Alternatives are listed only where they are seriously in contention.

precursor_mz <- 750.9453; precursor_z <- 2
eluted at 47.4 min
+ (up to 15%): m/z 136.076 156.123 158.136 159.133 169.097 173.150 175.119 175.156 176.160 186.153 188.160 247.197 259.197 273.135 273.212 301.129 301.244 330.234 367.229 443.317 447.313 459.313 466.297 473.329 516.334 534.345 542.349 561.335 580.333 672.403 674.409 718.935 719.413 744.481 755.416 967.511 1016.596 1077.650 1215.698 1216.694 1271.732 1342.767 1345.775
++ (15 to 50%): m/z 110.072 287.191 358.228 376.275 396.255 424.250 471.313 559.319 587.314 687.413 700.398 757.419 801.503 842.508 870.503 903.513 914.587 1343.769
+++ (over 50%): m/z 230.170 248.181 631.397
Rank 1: [TMT6plex]-GHYIGLPSAK[TMT6plex] (secure)
Elemental formula: C64[13C]8H115N15[15N]2O17; Precursor error: -7.0 ppm; Explained intensity: 60%; Cleavages seen: 9 of 9; Measured neutral mass: 1499.876 Da
Interpreted peaks:
230.170: intact tag
631.397: y4
587.314: b3
424.250: b2
757.419: b5
801.503: y6
376.275: y1
870.503: b6
700.398: b4
559.319: a3
110.072: imm(H)
396.255: a2
287.191: b1
914.587: y7
842.508: a6
447.313: y2
136.076: imm(Y)
1077.650: y8
744.481: y5
672.403: a4
534.345: y3
301.129: int(HY)
259.197: a1
273.135: int(HY-CO)
516.334: y3-H2O

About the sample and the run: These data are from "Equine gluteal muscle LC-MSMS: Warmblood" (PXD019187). This sample is of Equus caballus origin. The proteins underwent trypsin digestion. Instrument used: Q Exactive HF.